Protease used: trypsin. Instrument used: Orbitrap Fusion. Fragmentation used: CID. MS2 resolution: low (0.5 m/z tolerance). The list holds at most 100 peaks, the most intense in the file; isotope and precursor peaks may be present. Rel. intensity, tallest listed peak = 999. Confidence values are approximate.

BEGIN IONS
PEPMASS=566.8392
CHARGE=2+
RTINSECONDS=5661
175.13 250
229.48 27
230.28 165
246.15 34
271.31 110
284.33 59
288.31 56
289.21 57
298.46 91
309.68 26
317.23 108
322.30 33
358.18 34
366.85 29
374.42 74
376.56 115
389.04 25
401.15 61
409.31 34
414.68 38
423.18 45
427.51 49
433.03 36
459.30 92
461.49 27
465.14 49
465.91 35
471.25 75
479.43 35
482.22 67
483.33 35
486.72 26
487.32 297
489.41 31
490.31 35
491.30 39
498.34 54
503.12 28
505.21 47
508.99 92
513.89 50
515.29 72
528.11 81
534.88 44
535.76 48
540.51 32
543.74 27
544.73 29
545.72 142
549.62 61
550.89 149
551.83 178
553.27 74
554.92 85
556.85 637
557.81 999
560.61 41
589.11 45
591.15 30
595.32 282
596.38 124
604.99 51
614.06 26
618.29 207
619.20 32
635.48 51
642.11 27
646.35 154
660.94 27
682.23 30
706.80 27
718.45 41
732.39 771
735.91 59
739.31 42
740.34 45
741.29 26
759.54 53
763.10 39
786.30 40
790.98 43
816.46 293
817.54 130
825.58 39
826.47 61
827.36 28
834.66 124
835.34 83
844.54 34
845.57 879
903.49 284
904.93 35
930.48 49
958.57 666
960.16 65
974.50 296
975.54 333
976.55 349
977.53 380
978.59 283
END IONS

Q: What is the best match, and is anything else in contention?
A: [TMT6plex]-SGIMNIIR
Posterior probability: 99%
Also possible: none in contention

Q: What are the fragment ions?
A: 175.13 is y1+ | 288.31 is y2+ | 289.21 is a1+ | 317.23 is b1+ | 459.30 is a3+ | 487.32 is b3+ | 498.34 is y4-NH3+ | 515.29 is y4+ | 557.81 is p-H2O++ | 618.29 is b4+ | 619.20 is b4+ M+1 | 646.35 is y5+ | 732.39 is b5+ | 759.54 is y6+ | 816.46 is y7+ | 817.54 is y7+ M+1 | 845.57 is b6+ | 958.57 is b7+